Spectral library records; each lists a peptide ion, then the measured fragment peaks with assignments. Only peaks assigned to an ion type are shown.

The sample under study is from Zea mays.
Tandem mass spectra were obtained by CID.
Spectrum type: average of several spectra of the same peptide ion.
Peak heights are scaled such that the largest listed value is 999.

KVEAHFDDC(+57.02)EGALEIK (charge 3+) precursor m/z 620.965
260.195 259 y2
537.304 251 a5
565.300 597 b5
614.948 554 p-H2O 3+
616.245 535 b10 2+
630.370 999 y6
648.781 228 y11 2+
680.272 554 b12 2+
736.814 536 b13 2+
817.345 567 y14 2+
866.888 825 y15 2+
919.440 185 y8
1149.489 271 y10
Reliability: 99%

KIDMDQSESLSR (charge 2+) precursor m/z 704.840
357.205 184 b3
460.257 82 a4
462.263 208 y4
475.173 84 IDMD internal
488.240 239 b4
591.298 150 y5
603.267 400 b5
678.330 515 y6
695.820 375 p-H2O 2+
696.318 735 p-NH3 2+
731.331 115 b6
806.386 650 y7
919.410 73 a8
921.414 672 y8
947.411 109 b8
1016.425 51 b9-H2O
1034.448 95 b9
1052.455 464 y9
1150.452 100 y10-NH3
1167.479 999 y10
1280.566 264 y11
Reliability: 99%

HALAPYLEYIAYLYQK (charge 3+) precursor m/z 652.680
275.166 222 y2
322.180 119 b3
393.219 825 b4
438.228 306 y3
440.211 173 YLY internal
448.231 161 b8 2+
551.319 257 y4
568.274 73 YLYQ internal
714.373 569 y5
766.417 734 b7
785.410 999 y6
867.461 79 a8
895.460 837 b8
898.490 468 y7
1058.513 328 b9
1061.562 338 y8
1190.600 99 y9
Reliability: 99%

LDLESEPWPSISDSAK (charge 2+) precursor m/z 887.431
342.196 128 b3
443.243 83 a4
445.185 110 DLES internal
471.237 223 b4
507.234 201 y5
540.259 176 b5-H2O
558.270 149 b5
659.315 130 a6
669.300 379 b6-H2O
687.310 636 b6
707.345 111 y7
773.363 98 y14 2+
773.866 143 y14 2+ M+1
784.360 120 b7
804.399 805 y8
878.411 114 p-H2O 2+
970.440 190 b8
990.477 116 y9
1087.527 999 y10
1216.572 104 y11
1303.601 117 y12
1304.606 125 y12 M+1
Reliability: 99%